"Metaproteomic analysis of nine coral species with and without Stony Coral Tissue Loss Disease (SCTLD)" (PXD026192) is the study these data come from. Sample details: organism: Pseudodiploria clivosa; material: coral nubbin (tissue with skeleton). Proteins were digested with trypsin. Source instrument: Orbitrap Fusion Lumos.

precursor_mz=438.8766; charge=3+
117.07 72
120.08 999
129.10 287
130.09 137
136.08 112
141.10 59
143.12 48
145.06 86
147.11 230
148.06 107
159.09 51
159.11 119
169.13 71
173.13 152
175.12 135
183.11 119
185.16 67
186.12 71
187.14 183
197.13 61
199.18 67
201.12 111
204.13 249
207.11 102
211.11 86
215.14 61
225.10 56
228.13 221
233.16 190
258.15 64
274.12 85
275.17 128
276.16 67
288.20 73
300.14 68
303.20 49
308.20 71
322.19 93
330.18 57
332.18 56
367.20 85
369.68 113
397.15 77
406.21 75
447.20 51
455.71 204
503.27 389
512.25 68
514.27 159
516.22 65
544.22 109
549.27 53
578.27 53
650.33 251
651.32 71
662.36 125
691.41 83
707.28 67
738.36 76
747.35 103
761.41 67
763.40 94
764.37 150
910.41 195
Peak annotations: y1 = 147.11, y2 = 204.13, y3 = 367.20, y4 = 514.27, y5 = 651.32, y6 = 738.36, y6^2+ = 369.68, y8 = 910.41, y8^2+ = 455.71, y9^2+ = 512.25, b2 = 145.06, y1-H2O = 129.10, y1-NH3 = 130.09, y2-H2O = 186.12, b3-H2O = 274.12, a2 = 117.07, int. GDSH = 397.15, F immonium = 120.08, Y immonium = 136.08
Top candidate: GSFLGDSHFYGK
ID confidence: 99%
Modified residues: none | Monoisotopic mass: 1313.6041 Da | Mass error: +3.0 ppm | Bonds covered: 9 of 11 | Measured neutral mass: 1313.608 Da | Residues the ladder does not order: G1-S2, G5-D6